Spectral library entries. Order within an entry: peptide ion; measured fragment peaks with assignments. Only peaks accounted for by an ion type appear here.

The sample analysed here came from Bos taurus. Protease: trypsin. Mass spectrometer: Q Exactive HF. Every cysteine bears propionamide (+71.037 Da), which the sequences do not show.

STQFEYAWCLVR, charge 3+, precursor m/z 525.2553
> 120.081 ... 4756 <F immonium>
> 136.075 ... 8765 <Y immonium>
> 159.092 ... 10000 <W immonium>
> 161.092 ... 976 <a2+>
> 171.077 ... 891 <b2-H2O+>
> 175.118 ... 4102 <y1+>
> 189.087 ... 975 <b2+>
> 274.187 ... 1125 <y2+>
> 281.162 ... 709 <y4++>
> 299.134 ... 1136 <b3-H2O+>
> 365.689 ... 1346 <y5-NH3++>
> 374.200 ... 720 <y5++>
> 387.271 ... 3635 <y3+>
> 561.318 ... 9438 <y4+>
> 747.396 ... 5361 <y5+>
> 818.431 ... 1689 <y6+>
Estimated probability: 0.99